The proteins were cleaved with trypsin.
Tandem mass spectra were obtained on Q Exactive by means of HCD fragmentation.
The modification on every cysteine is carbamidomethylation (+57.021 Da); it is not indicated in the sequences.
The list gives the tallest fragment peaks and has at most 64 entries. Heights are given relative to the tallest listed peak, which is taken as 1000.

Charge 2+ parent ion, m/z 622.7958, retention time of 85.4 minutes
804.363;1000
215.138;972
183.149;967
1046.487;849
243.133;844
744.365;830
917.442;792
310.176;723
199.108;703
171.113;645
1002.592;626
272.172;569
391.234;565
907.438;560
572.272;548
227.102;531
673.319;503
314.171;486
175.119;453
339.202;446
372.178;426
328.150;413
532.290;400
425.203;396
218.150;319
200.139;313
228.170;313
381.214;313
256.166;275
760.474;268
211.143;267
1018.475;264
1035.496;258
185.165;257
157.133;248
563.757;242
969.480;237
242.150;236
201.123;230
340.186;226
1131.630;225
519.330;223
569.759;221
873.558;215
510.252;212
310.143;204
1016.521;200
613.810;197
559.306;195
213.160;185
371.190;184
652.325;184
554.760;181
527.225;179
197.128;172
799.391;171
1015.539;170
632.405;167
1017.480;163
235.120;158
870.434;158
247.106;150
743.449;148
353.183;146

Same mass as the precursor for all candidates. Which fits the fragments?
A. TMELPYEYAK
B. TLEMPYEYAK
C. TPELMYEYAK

Choice C (TPELMYEYAK). The counts of b and y ions that match are 5 for A, 6 for B and 10 for C.

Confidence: firm, 99%
Peak annotations:
- y6, 804.363
- y8, 1046.487
- y7, 917.442
- b2, 199.108
- a2, 171.113
- b5, 572.272
- y5, 673.319
- b3, 328.150
- y2, 218.150
- y2-H2O, 200.139
- y3, 381.214
- y9-NH3++, 563.757
- y2-NH3, 201.123
- internal-PEL, 340.186
- y4, 510.252
- b3-H2O, 310.143
Likely co-fragmented peptide: LEEIQLKPFK [z=2] - b2 243.133, b3 372.178, y3 391.234, y4 519.330, y6 760.474, y7 873.558, y8 1002.592